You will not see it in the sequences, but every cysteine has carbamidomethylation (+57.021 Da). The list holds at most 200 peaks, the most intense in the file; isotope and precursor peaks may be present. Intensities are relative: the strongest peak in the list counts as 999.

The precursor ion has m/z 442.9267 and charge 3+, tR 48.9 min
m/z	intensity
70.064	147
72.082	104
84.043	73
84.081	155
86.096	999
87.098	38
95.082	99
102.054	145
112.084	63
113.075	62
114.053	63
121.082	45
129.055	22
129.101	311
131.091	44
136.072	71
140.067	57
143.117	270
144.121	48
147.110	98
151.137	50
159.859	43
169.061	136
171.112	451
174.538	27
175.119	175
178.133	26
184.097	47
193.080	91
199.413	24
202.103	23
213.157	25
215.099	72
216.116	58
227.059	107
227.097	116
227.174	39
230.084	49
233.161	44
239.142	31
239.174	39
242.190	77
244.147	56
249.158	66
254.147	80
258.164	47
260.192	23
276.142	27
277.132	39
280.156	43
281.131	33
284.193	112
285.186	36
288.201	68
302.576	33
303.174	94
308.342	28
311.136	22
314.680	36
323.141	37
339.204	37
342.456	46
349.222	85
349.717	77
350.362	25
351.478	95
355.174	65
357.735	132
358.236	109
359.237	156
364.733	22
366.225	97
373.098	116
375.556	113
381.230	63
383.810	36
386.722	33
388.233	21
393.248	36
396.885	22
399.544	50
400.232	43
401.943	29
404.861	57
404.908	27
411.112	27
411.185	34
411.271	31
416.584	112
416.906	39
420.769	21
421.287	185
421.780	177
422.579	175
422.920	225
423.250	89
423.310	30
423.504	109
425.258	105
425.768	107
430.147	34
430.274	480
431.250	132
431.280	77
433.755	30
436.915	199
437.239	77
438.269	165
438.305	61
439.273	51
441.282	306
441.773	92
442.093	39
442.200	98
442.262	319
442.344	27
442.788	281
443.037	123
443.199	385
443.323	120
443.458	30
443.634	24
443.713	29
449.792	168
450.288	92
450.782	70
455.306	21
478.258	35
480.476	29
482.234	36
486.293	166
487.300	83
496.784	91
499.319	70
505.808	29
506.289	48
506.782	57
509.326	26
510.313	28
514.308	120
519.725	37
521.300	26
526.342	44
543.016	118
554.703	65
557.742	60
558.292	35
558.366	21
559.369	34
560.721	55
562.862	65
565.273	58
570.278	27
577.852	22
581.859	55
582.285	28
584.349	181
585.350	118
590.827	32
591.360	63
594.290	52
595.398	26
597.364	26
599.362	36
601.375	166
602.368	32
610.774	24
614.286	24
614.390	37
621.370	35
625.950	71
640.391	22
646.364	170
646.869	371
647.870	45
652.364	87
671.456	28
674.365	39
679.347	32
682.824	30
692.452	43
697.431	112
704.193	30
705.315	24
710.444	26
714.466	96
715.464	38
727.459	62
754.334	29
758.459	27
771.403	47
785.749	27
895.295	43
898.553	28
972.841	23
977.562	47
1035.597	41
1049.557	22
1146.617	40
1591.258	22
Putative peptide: EGLEKLK[Carbamyl]PELK - very low, 30%; or EGLEK[Carbamyl]LKPELK - very low, 20%; or something else - low, 50%
Same sequence; the site is what is uncertain.
Fragment matches (top candidate): 70.06: immonium P; 84.04: immonium E-H2O; 84.08: immonium K-NH3; 86.10: immonium L/I; 87.10: immonium L/I M+1; 102.05: a1; 129.10: y1-H2O; 147.11: y1; 169.06: b2-H2O; 260.19: y2; 411.19: b4-H2O; 436.92: p-H2O^3; 441.28: y7-NH3^2; 449.79: y7^2; 486.29: y4; 487.30: y4 M+1; 505.81: y8-NH3^2; 514.31: y8^2; 590.83: b10^2; 599.36: y10^2; 652.36: b6-H2O; 1049.56: b9-H2O

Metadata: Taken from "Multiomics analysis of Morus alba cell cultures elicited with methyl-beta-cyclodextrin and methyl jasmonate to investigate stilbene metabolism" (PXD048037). Source organism: Morus alba. Experimental condition: material: suspension culture cells; extract: total protein, phenol extraction, tryptic digest. The protein sample was treated with trypsin for digestion. The instrument was 6550 iFunnel Q-TOF LC/MS, and the fragmentation method was CID.